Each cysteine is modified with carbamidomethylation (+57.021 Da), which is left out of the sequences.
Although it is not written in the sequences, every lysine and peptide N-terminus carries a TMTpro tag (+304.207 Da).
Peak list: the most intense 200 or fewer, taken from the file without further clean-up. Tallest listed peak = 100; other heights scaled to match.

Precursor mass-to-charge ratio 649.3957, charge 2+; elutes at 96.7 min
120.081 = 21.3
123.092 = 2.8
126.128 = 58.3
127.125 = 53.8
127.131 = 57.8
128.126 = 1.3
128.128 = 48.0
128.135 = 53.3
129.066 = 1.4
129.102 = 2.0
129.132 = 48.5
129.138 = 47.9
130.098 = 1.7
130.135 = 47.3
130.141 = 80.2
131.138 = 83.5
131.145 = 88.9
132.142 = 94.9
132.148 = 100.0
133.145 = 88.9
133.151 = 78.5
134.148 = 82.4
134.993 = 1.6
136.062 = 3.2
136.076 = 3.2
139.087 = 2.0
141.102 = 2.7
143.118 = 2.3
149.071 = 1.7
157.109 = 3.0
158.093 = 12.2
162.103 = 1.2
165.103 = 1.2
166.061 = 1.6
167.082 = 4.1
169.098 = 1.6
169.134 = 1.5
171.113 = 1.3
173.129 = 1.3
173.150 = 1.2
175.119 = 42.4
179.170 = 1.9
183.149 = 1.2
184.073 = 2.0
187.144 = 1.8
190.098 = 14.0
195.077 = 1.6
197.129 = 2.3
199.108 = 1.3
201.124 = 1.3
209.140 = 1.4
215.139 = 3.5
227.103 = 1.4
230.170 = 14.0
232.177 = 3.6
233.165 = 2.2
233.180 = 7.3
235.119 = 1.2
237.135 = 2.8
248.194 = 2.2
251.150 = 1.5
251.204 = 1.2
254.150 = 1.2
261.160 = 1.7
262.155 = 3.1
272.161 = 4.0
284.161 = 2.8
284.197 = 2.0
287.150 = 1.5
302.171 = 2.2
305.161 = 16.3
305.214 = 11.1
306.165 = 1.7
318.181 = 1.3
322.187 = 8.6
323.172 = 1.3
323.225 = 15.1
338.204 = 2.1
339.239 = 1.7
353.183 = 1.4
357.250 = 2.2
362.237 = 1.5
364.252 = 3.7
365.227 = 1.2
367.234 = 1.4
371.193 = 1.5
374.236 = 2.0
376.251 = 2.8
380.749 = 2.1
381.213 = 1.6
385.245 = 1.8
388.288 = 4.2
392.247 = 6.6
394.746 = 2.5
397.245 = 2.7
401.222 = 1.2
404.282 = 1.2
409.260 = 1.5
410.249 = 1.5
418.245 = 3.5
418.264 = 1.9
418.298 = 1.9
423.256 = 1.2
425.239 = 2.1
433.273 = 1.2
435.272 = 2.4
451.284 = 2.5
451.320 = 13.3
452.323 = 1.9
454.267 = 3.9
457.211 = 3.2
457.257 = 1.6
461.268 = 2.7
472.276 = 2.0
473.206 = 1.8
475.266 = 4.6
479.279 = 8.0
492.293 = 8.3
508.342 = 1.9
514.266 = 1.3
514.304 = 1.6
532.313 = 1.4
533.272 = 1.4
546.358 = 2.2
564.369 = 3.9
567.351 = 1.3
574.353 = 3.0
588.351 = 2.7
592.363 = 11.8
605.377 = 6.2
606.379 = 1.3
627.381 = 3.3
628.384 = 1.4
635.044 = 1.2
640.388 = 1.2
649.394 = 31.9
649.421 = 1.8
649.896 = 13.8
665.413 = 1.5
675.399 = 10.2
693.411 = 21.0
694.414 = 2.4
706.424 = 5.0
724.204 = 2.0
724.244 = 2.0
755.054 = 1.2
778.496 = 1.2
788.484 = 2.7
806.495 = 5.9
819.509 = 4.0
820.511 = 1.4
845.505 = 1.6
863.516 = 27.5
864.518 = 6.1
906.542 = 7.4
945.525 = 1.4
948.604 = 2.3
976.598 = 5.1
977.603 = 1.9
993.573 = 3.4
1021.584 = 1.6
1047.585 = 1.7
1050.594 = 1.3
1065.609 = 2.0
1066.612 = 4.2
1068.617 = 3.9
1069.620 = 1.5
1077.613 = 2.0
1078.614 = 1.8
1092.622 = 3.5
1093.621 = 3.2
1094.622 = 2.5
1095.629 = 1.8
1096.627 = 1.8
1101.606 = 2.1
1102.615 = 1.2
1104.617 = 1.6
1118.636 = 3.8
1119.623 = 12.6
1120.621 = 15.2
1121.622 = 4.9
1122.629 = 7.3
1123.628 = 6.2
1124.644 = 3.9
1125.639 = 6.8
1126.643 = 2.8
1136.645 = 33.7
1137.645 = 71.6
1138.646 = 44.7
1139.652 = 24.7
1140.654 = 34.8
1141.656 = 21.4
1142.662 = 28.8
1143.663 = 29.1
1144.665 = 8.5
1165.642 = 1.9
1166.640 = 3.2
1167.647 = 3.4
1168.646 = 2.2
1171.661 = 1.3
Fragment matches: 175.119 (y1); 322.187 (y2); 435.272 (y3); 492.293 (y4); 605.377 (y5); 706.424 (y6); 819.509 (y7); 906.542 (y8); 392.247 (b1); 479.279 (b2); 592.363 (b3); 693.411 (b4); 806.495 (b5); 863.516 (b6); 976.598 (b7); 157.109 (y1-H2O); 158.093 (y1-NH3); 305.161 (y2-NH3); 418.245 (y3-NH3); 475.266 (y4-NH3); 588.351 (y5-NH3); 461.268 (b2-H2O); 574.353 (b3-H2O); 675.399 (b4-H2O); 788.484 (b5-H2O); 845.505 (b6-H2O); 364.252 (a1); 451.284 (a2); 564.369 (a3); 665.413 (a4); 778.496 (a5); 948.604 (a7); 640.388 (precursor-H2O 2+); 649.394 (precursor 2+); 254.150 (internal TLG-H2O); 272.161 (internal TLG); 284.161 (internal SLT-H2O); 284.197 (internal LGL); 302.171 (internal SLT); 318.181 (internal GLF); 385.245 (internal LTLG); 120.081 (Imm-F); 305.214 (intact tag); 126.128 (reporter); 127.125 (reporter); 127.131 (reporter); 128.126 (reporter); 128.128 (reporter); 128.135 (reporter); 129.132 (reporter); 129.138 (reporter); 130.135 (reporter); 130.141 (reporter); 131.138 (reporter); 131.145 (reporter); 132.142 (reporter); 132.148 (reporter); 133.145 (reporter); 133.151 (reporter); 134.148 (reporter); 306.165 (y2-NH3 M+1); 606.379 (y5 M+1); 649.896 (precursor 2+ M+1); 694.414 (b4 M+1); 820.511 (y7 M+1); 864.518 (b6 M+1); 977.603 (b7 M+1)
Candidate: SSLTLGLFR
Reliability: very strong, 99%
PTMs: only the fixed ones
Mass error: +3.2 ppm
Protein's organism: Mus musculus
Stretches of unproven order: none

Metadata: The material is from Mus musculus. Experimental condition: run type: fraction series; material: leukemia cells from xenograft; health: CRLF2-rearranged Ph-like B-cell acute lymphoblastic leukemia; treatment: ruxolitinib in vivo; extract: TiO2 phosphopeptide enrichment; mixed channels: ruxolitinib 0, 3, 7, 28, 56 days in two xenograft models; fraction: 16. Proteolytic enzyme: trypsin. Data were collected with HCD fragmentation on Q Exactive HF.